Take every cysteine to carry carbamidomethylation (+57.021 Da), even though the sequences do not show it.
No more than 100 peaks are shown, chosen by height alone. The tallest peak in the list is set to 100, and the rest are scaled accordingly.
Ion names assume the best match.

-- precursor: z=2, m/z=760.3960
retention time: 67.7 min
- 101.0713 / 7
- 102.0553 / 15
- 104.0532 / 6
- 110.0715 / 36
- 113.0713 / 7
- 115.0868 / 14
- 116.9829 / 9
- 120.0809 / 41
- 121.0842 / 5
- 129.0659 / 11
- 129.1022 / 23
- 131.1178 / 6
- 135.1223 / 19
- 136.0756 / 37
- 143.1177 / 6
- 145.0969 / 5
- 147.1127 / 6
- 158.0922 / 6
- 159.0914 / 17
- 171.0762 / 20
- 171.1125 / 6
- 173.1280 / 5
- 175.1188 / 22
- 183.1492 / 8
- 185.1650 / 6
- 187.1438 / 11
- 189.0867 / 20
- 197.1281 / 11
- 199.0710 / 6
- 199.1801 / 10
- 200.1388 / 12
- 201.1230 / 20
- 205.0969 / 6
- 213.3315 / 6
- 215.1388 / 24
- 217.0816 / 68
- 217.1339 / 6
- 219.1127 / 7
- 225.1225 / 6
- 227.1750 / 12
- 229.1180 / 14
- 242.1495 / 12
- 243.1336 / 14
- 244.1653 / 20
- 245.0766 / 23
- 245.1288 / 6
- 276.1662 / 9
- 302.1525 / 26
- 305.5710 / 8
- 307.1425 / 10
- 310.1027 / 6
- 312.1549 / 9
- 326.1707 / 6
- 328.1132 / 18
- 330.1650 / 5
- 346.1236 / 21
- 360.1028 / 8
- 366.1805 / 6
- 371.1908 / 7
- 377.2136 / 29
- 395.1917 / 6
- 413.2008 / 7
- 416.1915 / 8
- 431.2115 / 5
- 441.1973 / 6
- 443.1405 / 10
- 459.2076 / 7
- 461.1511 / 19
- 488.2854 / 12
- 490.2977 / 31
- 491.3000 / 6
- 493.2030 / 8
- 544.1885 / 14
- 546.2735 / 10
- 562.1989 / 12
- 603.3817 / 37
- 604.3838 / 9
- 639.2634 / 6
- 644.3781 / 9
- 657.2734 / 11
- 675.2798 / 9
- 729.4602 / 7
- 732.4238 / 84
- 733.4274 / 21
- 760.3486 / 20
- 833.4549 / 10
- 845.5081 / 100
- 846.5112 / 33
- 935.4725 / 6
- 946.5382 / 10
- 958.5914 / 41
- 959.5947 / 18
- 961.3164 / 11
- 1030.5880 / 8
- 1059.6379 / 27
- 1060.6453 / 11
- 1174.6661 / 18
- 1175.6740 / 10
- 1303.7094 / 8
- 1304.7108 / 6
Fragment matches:
175.12,y1
276.17,y2
377.21,y3
490.30,y4
603.38,y5
732.42,y6
845.51,y7
958.59,y8
1059.64,y9
1174.67,y10
1303.71,y11
217.08,b2
346.12,b3
461.15,b4
562.20,b5
675.28,b6
158.09,y1-NH3
199.07,b2-H2O
328.11,b3-H2O
443.14,b4-H2O
544.19,b5-H2O
657.27,b6-H2O
189.09,a2
187.14,int. TL-CO
197.13,int. TL-H2O
199.18,int. LI-CO
215.14,int. TL
225.12,int. IE-H2O
227.18,int. LI
243.13,int. IE
245.08,int. DE
312.15,int. DTL-H2O
330.17,int. DTL
360.10,int. DED
459.21,int. EDTL
102.06,immonium E
491.30,y4 isotope
604.38,y5 isotope
733.43,y6 isotope
846.51,y7 isotope
959.59,y8 isotope
1060.65,y9 isotope
1175.67,y10 isotope
1304.71,y11 isotope
Plausible peptides:
* TDEDTLIEILTTR - 99%
Elemental formula: C64H110N16O26; Precursor mass error: -0.2 ppm; Explained intensity: 59%; Cleavages seen: 11 of 12; Protein: Annexin A1 (Anxa1, P10107); Residues: 132-144; Specificity: one end was not made by the enzyme; Residues the ladder does not order: T1-D2

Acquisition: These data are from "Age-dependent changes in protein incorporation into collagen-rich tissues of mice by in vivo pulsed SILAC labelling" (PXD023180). The sample analysed here came from Mus musculus. Digest: trypsin. Fragmentation technique: HCD.